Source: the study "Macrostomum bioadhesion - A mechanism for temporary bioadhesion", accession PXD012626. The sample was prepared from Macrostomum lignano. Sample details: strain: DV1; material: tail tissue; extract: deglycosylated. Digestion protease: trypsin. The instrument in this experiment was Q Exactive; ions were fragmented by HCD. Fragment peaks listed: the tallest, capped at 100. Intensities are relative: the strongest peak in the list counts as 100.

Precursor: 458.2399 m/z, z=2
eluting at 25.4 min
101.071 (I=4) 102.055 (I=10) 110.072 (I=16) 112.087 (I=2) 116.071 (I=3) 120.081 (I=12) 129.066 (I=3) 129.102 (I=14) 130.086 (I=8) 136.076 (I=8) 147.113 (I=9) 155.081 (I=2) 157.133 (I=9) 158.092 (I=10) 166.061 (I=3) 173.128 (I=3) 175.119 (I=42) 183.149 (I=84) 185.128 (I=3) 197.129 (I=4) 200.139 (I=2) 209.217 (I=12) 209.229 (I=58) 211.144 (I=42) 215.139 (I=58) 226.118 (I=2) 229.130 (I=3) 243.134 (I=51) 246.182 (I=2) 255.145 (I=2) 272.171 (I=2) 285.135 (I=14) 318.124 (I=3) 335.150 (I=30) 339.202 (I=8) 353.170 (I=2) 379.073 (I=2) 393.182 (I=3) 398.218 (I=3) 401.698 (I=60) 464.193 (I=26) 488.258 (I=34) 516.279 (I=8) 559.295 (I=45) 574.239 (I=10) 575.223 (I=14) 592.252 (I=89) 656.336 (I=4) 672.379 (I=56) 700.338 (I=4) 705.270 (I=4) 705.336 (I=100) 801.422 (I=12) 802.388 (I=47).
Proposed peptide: LPLQEC(cam)R
Confidence: 0.99
Next best: -
Modifications: carbamidomethylation on C6
Monoisotopic mass: 914.4644 Da
Mass error: +0.9 ppm
Bonds covered: 6 of 6
Observed mass: 914.465 Da
Peak annotations: y1 = 175.119, y2 = 335.150, y3 = 464.193, y4 = 592.252, y5 = 705.336, y5²⁺ = 353.170, y6 = 802.388, y6²⁺ = 401.698, b2 = 211.144, y1-NH3 = 158.092, y2-NH3 = 318.124, y4-H2O = 574.239, y4-NH3 = 575.223, y6-NH3²⁺ = 393.182, a2 = 183.149, internal-PLQ = 339.202, immonium Q = 101.071, immonium E = 102.055, immonium R-NH3 = 112.087